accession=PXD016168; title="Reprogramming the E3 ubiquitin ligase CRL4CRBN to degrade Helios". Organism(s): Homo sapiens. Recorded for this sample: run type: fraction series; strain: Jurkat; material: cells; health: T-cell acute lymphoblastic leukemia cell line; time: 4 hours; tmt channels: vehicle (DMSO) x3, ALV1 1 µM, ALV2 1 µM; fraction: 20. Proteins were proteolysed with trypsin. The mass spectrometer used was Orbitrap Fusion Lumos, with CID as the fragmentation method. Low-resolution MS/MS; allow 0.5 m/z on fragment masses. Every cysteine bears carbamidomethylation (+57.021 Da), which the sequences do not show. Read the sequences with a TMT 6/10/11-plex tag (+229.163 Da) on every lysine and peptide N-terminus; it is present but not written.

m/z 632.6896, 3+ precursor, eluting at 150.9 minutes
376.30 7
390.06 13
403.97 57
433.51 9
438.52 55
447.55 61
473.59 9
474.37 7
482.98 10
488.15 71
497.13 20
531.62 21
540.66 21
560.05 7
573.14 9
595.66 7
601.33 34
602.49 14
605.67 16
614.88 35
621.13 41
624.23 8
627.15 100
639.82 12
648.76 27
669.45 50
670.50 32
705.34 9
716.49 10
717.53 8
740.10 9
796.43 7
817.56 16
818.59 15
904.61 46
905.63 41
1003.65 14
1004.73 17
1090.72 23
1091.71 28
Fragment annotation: 601.33 y5, 716.49 y6 +D, 817.56 y7 +T, 904.61 y8 +S, 1003.65 y9 +V, 1090.72 y10 +S, 669.45 b4, 403.97 b5++ +H, 447.55 b6++ +S, 497.13 b7++ +V, 540.66 b8++ +S, 648.76 b10++ +TD, 705.34 b11++ +I, 531.62 b8-H2O++, 627.15 precursor-H2O+++, 602.49 y5 iso1
Suggested sequence: WGPVHSVSTDISLLR
Confidence: near certain
Precursor mass error: +0.1 ppm
Share of listed intensity explained: 53%
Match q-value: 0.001
Species: Homo sapiens
Residues the ladder does not order: W1-V4, S12-R15